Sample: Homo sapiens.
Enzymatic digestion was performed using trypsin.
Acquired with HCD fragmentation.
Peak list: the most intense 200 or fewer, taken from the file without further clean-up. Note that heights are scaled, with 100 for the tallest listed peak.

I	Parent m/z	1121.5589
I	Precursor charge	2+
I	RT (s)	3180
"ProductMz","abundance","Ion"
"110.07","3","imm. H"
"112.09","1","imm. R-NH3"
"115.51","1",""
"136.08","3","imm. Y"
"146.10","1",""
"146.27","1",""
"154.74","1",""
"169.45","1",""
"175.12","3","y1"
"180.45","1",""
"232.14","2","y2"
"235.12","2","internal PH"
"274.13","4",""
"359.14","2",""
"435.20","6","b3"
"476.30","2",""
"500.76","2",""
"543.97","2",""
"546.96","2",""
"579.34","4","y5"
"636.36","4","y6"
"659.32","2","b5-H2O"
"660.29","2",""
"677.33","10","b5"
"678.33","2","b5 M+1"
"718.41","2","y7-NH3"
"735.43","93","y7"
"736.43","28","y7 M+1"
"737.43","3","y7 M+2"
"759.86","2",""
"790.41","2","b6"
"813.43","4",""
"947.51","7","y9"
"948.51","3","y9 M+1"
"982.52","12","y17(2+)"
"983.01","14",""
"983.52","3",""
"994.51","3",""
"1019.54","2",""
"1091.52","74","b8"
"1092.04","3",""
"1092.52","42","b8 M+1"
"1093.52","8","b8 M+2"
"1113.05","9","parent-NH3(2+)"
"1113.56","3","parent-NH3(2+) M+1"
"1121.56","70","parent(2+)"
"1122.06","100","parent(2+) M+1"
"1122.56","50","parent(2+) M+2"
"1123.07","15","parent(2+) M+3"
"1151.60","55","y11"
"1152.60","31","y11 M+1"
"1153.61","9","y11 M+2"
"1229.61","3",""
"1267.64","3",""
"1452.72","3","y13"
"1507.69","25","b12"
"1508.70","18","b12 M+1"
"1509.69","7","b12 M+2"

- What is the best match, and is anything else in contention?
  1. YDRLEIWDGFPDVGPHIGR: firm

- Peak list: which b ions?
  b3, b5, b6, b8 and b12.

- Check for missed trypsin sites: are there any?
  Total missed: 1 (after R3).

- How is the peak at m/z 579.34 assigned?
  m/z: 579.34 | Ion: y5 | Description: the last 5 residues (PHIGR), charge 1+

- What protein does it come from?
  Neuropilin-1 (NRP1, O14786), residues 208 to 226.